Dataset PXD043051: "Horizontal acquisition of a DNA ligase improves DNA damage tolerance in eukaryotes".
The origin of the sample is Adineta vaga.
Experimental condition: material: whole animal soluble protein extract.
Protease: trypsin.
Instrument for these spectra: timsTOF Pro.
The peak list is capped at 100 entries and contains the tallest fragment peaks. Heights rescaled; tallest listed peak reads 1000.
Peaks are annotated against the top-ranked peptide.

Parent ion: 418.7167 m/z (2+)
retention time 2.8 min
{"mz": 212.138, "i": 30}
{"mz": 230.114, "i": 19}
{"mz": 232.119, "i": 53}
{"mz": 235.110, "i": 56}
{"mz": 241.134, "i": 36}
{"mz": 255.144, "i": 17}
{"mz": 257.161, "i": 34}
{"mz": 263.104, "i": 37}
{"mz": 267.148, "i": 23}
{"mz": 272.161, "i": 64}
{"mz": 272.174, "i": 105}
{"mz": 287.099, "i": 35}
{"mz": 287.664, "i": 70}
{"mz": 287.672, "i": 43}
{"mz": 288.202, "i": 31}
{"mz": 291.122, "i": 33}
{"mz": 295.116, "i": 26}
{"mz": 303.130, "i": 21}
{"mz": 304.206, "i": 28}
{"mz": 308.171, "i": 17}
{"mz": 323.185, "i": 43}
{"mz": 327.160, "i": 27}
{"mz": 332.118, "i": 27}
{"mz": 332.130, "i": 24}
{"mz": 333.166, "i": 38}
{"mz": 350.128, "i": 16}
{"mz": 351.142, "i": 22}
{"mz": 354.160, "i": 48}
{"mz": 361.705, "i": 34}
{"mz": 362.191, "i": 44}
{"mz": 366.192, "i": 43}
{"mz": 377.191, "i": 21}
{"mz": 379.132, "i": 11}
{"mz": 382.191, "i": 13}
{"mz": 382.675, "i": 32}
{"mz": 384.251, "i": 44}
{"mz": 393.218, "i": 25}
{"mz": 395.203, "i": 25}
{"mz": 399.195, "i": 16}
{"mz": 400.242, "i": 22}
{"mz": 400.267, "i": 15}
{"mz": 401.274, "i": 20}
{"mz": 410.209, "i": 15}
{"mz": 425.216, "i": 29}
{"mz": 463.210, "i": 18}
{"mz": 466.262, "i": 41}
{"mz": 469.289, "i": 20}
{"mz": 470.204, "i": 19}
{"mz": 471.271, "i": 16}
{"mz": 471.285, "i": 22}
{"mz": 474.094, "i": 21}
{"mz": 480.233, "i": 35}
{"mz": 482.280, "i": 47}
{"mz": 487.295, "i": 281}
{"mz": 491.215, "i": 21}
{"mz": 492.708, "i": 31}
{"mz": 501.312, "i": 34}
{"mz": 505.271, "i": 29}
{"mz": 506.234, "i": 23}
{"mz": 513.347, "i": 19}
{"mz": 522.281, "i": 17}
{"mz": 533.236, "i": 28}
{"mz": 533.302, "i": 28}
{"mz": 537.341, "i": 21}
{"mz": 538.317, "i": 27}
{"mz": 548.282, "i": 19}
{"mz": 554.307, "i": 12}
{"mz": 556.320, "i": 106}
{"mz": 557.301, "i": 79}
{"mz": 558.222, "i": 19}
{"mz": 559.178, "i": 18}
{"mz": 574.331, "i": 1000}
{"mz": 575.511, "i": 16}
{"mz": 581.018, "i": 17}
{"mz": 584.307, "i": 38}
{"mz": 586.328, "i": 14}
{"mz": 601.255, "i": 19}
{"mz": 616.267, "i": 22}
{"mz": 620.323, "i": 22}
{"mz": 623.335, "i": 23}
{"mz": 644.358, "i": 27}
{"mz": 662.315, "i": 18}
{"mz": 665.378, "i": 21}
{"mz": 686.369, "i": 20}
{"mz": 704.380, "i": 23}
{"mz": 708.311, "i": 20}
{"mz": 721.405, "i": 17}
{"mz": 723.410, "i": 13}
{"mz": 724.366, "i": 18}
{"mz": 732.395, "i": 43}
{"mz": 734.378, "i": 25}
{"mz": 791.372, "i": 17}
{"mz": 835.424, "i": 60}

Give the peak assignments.
- y2, 272.174
- y3, 400.267
- y4, 487.295
- y5, 574.331
- y5(2+), 287.672
- y6, 721.405
- b2, 263.104
- b3, 350.128
- b6, 662.315
- y2-17, 255.144
- y4-18, 469.289
- y5-18, 556.320
- y5-17, 557.301
- y6-17, 704.380
- b3-18, 332.118
- a2, 235.110
- precursor-17(2+), 410.209

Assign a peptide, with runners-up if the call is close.
- DFSSKPR	0.99

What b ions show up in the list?
b2, b3 and b6.

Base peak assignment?
m/z 574.331 is identified as y5, representing the last 5 residues (SSKPR), charge 1+.

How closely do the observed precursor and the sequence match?
Referenced to the computed m/z of 418.7167, the error is 0.0 ppm.

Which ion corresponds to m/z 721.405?
The annotation at m/z 721.405 is y6, which stands for the last 6 residues (FSSKPR), charge 1+.